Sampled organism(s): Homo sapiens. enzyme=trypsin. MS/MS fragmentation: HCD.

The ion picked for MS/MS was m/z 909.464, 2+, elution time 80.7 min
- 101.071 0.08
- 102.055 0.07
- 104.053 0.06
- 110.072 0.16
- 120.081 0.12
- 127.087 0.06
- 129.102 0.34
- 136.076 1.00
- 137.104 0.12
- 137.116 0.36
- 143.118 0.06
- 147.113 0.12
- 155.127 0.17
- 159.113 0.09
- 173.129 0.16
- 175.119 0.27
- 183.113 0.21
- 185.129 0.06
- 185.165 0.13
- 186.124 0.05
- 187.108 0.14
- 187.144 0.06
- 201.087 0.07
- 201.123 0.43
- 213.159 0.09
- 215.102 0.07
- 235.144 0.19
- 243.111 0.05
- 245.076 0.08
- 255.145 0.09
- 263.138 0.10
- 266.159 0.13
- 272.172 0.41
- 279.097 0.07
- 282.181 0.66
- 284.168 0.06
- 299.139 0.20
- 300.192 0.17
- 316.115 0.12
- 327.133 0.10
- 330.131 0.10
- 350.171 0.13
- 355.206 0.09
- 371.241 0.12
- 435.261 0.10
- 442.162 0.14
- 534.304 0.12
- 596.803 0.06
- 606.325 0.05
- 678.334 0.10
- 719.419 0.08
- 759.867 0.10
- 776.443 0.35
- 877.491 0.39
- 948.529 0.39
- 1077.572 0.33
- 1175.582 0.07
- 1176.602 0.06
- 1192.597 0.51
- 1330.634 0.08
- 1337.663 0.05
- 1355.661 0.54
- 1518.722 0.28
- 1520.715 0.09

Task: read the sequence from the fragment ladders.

The 2+ precursor ion, m/z 909.464, has neutral mass 1816.913 Da.

The y series is read from the C-terminus and starts from water plus a proton (19.018):
y1 175.119: +156.101 = R
y2 272.172: +97.053 = P
y3 371.241: +99.069 = V
y4 534.304: +163.063 = Y
y6 719.419: +185.115 = a gap that could be G + K
y7 776.443: +57.024 = G
y8 877.491: +101.048 = T
y9 948.529: +71.038 = A
y10 1077.572: +129.043 = E
y11 1192.597: +115.025 = maybe D
y12 1355.661: +163.064 = Y
y13 1518.722: +163.061 = Y
From: last y ion; to: whole peptide (MH+); difference: 299.20 = a gap (residues unknown)

b ladder, starting at 1.007 for a proton, read from the N-terminus:
b2 201.123: +200.116 = a gap that could be L/I + S, or T + V
b3 300.192: +99.069 = V

That gives [gap 200.116]VYY[gap 115.025]EATG[gap 185.115]YVPR; these steps do not settle the rest.

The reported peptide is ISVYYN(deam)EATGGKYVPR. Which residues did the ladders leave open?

200.116 = IS (calculated 200.116)
115.025 = N(deam) (calculated 115.027)
185.115 = GK (calculated 185.116)
Whole peptide: calculated 1816.900 Da, measured 1816.913.

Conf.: very strong, 99%
Ions assigned: immonium E (102.055) | immonium Y (136.076) | internal-SV-CO (159.113) | a2 (173.129) | y1 (175.119) | b2-H2O (183.113) | internal-GK (186.124) | internal-SV (187.108) | internal-EA (201.087) | b2 (201.123) | internal-VY-CO (235.144) | internal-N(deam)E (245.076) | y2-NH3 (255.145) | internal-VY (263.138) | y2 (272.172) | internal-YN(deam) (279.097) | b3-H2O (282.181) | internal-YY-CO (299.139) | b3 (300.192) | internal-N(deam)EA (316.115) | internal-YY (327.133) | internal-SVY (350.171) | y3 (371.241) | internal-YYN(deam) (442.162) | y4 (534.304) | y11(2+) (596.803) | y12(2+) (678.334) | y6 (719.419) | y13(2+) (759.867) | y7 (776.443) | y8 (877.491) | y9 (948.529) | y10 (1077.572) | y11-NH3 (1175.582) | y11 (1192.597) | y12 (1355.661) | y13 (1518.722)